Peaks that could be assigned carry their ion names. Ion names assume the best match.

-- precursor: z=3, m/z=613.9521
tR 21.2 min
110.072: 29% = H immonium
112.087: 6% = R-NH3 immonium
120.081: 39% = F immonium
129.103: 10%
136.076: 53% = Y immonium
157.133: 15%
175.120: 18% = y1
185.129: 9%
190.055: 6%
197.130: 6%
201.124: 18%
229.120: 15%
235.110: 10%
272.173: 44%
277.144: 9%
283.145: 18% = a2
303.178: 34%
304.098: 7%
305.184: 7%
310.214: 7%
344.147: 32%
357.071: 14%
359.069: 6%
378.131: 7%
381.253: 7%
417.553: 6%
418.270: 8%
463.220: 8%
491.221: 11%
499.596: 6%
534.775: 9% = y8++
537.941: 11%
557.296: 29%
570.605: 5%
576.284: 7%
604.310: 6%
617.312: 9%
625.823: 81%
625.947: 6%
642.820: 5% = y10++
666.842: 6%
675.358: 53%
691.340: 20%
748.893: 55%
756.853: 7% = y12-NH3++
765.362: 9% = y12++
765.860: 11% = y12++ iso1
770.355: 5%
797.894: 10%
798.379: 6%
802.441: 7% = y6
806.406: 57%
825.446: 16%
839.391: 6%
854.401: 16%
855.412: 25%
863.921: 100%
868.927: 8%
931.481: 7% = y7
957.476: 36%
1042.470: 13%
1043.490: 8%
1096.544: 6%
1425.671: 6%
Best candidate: YFNMSEHEEQKELR [90%]
Mods: none | Theoretical neutral mass: 1838.8257 Da | Mass error: +4.7 ppm | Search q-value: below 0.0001 | Organism: Saccharomyces cerevisiae | Order not shown by the fragments: Y1-F2, N3-M4, S5-E6, E9-L13
Probable co-eluting peptide: LASTYSIDNSR, 2+, precursor 613.81. Ions: b2 = 185.13; y4 = 491.22; y5 = 604.31; y6 = 691.34; y7 = 854.40

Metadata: Taxonomy: Saccharomyces cerevisiae. The sample was digested using trypsin. These are HCD spectra.